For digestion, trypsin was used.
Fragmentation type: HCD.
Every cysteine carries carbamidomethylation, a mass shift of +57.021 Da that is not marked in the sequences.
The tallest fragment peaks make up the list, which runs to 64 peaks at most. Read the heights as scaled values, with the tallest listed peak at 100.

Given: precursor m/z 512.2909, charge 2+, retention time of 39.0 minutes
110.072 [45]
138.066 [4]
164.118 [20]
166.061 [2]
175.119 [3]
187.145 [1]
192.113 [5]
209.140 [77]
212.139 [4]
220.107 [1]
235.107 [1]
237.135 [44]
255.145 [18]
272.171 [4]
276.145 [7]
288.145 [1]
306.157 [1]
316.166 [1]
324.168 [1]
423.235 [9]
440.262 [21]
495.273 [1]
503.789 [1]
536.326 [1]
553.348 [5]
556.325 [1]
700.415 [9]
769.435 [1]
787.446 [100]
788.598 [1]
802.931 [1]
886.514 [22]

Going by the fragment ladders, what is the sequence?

The neutral mass calculated from the precursor m/z 512.2909 and charge 2+ is 1022.567 Da.

Start at 19.018 (water plus a proton) and follow the y series from the C-terminus:
y1 175.119: +156.101 = R
y2 272.171: +97.052 = P
y4 440.262: +168.091 = possibly A + P
y5 553.348: +113.086 = L/I
y6 700.415: +147.067 = F
y7 787.446: +87.031 = S
y8 886.514: +99.068 = V
Remainder from the last y ion to MH+: 137.06 = H

b series, N-terminal residue first, counted from a proton (1.007):
b2 237.135: +236.128 = possibly H + V
b3 324.168: +87.033 = S

These singly charged ions give only part of the sequence: HVSFL[168.091 Da]PR. Leu and Ile weigh the same, so both are written L.

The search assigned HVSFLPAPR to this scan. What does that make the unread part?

168.091 = PA (calculated 168.090)
The whole peptide comes to 1022.566 Da, against 1022.567 measured.

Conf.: 0.99
Interpreted peaks: {"y7": 787.446, "a2": 209.140, "immonium H": 110.072, "b2": 237.135, "y8": 886.514, "y4": 440.262, "y2-NH3": 255.145, "y6": 700.415, "y4-NH3": 423.235, "y5": 553.348, "y2": 272.171, "y1": 175.119, "b3": 324.168, "y7-H2O": 769.435, "b3-H2O": 306.157, "SF internal": 235.107}